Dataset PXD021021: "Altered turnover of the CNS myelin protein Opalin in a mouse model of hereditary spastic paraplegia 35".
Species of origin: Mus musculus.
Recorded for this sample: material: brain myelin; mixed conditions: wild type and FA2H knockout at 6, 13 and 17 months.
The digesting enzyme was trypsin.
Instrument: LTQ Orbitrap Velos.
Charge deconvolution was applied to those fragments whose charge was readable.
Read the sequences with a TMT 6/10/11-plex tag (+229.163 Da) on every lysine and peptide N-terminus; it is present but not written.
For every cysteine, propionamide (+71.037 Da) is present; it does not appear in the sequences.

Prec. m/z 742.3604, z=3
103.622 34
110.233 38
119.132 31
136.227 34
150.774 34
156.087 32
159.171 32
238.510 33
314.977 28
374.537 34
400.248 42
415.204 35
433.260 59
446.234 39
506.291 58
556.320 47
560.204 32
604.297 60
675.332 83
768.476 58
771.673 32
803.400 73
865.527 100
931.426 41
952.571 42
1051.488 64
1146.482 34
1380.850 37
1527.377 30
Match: ACEAQQSGVGFCNLSSPR - 90%
Modifications: only the fixed ones
Calculated monoisotopic mass: 2224.0568 Da
Precursor mass error: +1.2 ppm
Assigned peaks: y7-H2O²⁺ = 415.204 | y4 = 446.234 | b3 = 604.297 | b4 = 675.332 | b5 = 803.400 | y9 = 1051.488